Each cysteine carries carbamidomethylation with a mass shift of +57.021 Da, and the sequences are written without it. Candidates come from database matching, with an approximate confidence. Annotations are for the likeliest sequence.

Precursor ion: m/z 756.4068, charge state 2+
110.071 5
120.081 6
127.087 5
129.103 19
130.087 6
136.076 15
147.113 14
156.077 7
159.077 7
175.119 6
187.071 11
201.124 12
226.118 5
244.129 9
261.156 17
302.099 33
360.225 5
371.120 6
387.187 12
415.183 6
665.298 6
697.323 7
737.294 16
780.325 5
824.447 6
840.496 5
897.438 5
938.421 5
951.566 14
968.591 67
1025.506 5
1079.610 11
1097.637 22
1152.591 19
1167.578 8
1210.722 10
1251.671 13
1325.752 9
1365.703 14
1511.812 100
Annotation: {"y1": 147.113, "y2": 261.156, "y3": 360.225, "y8": 968.591, "y9": 1097.637, "y10": 1210.722, "y11": 1325.752, "b2": 187.071, "b3": 302.099, "b4": 415.183, "b10": 1152.591, "b11": 1251.671, "b12": 1365.703, "y1-18": 129.103, "y1-17": 130.087, "y2-17": 244.129, "y8-17": 951.566, "a2": 159.077, "a4": 387.187, "precursor": 1511.812}
Plausible peptides:
#1 GEDIEPLRLEVNK - confident, 99%
Precursor error: -0.0 ppm
Matched intensity: 74%
Cleavages seen: 7 of 12
Protein match: Serine--tRNA ligase (serS, A0A7H8UIK7)
Position in protein: 65-77
Protein's organism: Enterobacter cloacae

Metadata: The sample was obtained from Enterobacter cloacae. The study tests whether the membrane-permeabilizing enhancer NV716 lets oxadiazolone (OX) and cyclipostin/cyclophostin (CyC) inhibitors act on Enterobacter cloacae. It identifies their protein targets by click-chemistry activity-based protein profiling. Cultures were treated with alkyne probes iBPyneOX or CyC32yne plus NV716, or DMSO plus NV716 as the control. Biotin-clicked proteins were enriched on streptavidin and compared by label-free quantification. Experimental condition: strain: ATCC 23355; material: cell lysate; extract: streptavidin enrichment of click-labelled proteins. Protease: trypsin. These spectra were measured on Q Exactive Plus. Processing: isotope clusters collapsed and converted to charge 1; other peaks left as measured.